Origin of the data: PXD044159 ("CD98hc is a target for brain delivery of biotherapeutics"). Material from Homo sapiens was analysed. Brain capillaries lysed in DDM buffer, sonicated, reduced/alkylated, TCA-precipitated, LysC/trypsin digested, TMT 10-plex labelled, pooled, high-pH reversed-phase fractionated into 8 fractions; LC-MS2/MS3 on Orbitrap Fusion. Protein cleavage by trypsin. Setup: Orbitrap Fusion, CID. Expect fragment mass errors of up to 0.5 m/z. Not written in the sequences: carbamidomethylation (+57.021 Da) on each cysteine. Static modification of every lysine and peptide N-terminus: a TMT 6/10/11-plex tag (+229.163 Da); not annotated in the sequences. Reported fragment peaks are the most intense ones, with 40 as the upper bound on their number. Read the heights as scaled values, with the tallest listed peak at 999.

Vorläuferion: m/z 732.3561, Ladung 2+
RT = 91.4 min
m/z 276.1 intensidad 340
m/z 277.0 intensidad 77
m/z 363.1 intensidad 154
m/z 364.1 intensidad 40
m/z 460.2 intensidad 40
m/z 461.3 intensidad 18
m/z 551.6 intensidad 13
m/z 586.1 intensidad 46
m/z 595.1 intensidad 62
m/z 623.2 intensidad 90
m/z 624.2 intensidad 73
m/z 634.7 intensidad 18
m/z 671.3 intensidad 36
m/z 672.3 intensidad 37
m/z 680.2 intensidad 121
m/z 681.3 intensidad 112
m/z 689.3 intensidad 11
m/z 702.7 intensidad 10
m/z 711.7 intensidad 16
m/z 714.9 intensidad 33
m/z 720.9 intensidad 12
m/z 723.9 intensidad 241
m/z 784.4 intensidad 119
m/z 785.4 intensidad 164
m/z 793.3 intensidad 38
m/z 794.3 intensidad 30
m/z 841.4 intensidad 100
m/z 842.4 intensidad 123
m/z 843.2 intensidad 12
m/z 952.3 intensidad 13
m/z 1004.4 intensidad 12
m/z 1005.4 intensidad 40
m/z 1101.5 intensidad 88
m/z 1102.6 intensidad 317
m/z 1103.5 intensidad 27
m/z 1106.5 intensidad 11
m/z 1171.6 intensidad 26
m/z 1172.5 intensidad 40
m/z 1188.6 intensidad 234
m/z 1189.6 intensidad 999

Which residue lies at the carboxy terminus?
C, that is, cysteine.

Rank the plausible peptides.
1) ETPNLGPYSPC	very high

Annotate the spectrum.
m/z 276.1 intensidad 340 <y2>
m/z 277.0 intensidad 77 <unknown>
m/z 363.1 intensidad 154 <y3>
m/z 364.1 intensidad 40 <y3+i>
m/z 460.2 intensidad 40 <b2>
m/z 461.3 intensidad 18 <unknown>
m/z 551.6 intensidad 13 <unknown>
m/z 586.1 intensidad 46 <unknown>
m/z 595.1 intensidad 62 <unknown>
m/z 623.2 intensidad 90 <y5>
m/z 624.2 intensidad 73 <unknown>
m/z 634.7 intensidad 18 <unknown>
m/z 671.3 intensidad 36 <b4>
m/z 672.3 intensidad 37 <unknown>
m/z 680.2 intensidad 121 <y6>
m/z 681.3 intensidad 112 <unknown>
m/z 689.3 intensidad 11 <unknown>
m/z 702.7 intensidad 10 <unknown>
m/z 711.7 intensidad 16 <unknown>
m/z 714.9 intensidad 33 <unknown>
m/z 720.9 intensidad 12 <unknown>
m/z 723.9 intensidad 241 <unknown>
m/z 784.4 intensidad 119 <b5>
m/z 785.4 intensidad 164 <unknown>
m/z 793.3 intensidad 38 <y7>
m/z 794.3 intensidad 30 <unknown>
m/z 841.4 intensidad 100 <b6>
m/z 842.4 intensidad 123 <unknown>
m/z 843.2 intensidad 12 <unknown>
m/z 952.3 intensidad 13 <unknown>
m/z 1004.4 intensidad 12 <unknown>
m/z 1005.4 intensidad 40 <unknown>
m/z 1101.5 intensidad 88 <b8>
m/z 1102.6 intensidad 317 <unknown>
m/z 1103.5 intensidad 27 <unknown>
m/z 1106.5 intensidad 11 <unknown>
m/z 1171.6 intensidad 26 <b9-NH3>
m/z 1172.5 intensidad 40 <unknown>
m/z 1188.6 intensidad 234 <b9>
m/z 1189.6 intensidad 999 <unknown>

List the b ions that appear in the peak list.
b2, b4, b5, b6, b8 and b9.

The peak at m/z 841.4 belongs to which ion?
The m/z 841.4 peak is b6, meaning the first 6 residues (ETPNLG), charge 1+.